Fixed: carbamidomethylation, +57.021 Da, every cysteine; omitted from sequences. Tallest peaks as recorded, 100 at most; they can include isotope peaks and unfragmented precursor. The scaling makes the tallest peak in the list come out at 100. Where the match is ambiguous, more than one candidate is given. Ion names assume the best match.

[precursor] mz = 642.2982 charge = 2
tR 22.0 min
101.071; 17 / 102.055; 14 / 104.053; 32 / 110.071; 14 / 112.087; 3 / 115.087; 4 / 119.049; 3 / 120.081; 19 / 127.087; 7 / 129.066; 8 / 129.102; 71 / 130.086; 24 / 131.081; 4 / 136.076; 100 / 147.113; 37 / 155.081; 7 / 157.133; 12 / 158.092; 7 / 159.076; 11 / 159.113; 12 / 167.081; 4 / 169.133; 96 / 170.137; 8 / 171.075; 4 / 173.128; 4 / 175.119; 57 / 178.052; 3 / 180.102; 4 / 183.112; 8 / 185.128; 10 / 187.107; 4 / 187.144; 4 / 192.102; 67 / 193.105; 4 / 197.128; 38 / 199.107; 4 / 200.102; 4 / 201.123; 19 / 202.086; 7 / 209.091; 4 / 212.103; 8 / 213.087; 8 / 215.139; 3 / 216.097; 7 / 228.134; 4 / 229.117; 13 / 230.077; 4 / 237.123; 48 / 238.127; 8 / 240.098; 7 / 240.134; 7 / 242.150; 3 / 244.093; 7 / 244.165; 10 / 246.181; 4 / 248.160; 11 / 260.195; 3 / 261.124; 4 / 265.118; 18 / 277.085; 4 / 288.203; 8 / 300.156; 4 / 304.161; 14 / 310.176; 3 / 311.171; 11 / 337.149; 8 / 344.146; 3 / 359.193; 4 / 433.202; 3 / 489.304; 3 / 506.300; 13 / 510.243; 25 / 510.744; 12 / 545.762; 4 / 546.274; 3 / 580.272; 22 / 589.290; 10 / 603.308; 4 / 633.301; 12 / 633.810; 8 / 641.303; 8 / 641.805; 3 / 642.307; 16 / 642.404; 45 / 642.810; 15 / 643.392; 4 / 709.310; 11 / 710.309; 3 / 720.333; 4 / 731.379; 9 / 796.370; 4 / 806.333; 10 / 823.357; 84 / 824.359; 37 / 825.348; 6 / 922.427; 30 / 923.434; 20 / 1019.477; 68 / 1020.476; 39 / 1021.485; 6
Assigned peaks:
102.055: imm E
112.087: imm R-17
120.081: imm F
136.076: imm Y
158.092: y1-17
175.119: y1
237.123: a2
238.127: a2 M+1
265.118: b2
304.161: y2
311.171: internal PVN
433.202: y3
510.243: y8^2+
510.744: y8^2+ M+1
580.272: y4
709.310: y5
710.309: y5 M+1
806.333: y6-17
823.357: y6
824.359: y6 M+1
922.427: y7
923.434: y7 M+1
1019.477: y8
1020.476: y8 M+1
1021.485: y8 M+2
Peptide matches:
1) YTPVNEFEER	99%
PTMs: none; Formula: C57H82N14O20; Mass error: -0.9 ppm; Explained intensity: 44%; Bond coverage: 8 of 9; Taxon: Homo sapiens; Order not fixed by the main ion series: Y1-T2

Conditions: The analysed material came from Homo sapiens. Sample conditions: run type: fraction series; material: post-mortem brain tissue; clinical group: dementia; fraction: ERLIC fraction 06. Fragmented using HCD.